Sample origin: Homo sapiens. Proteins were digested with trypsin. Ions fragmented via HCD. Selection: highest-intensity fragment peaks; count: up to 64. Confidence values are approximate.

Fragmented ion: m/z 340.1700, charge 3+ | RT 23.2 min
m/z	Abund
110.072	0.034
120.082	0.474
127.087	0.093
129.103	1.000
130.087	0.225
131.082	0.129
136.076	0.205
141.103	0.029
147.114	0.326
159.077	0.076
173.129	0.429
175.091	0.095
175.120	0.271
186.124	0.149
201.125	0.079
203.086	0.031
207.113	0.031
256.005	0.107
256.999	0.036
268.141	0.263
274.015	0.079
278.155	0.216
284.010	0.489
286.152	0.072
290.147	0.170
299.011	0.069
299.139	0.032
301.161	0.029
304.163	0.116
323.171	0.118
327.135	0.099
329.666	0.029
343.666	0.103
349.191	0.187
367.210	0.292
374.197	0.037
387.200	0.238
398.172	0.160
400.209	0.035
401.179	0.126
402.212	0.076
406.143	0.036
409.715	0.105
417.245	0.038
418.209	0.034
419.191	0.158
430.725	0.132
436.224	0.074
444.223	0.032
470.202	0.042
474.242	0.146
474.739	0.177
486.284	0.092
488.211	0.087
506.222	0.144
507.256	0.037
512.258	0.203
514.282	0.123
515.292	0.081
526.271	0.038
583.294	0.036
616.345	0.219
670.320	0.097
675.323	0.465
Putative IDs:
- ASGKYYAMK (strong, 90%)
Calculated mass: 1017.4954 Da; Intensity explained: 40%; Bond coverage: 8 of 8; Protein: RAC-gamma serine/threonine-protein kinase (AKT3, Q9Y243); Protein positions: 169-177; Protein's organism: Homo sapiens; Precursor neutral mass: 1017.488 Da; Order not fixed by the main ion series: none
Interpreted peaks: 147.114 y1; 278.155 y2; 349.191 y3; 512.258 y4; 675.323 y5; 402.212 y6++; 430.725 y7++; 474.242 y8++; 159.077 b2; 507.256 b5; 670.320 b6; 129.103 y1-H2O; 130.087 y1-NH3; 131.082 a2; 398.172 int YYA; 436.224 int SGKY; 526.271 int KYYA; 136.076 immonium Y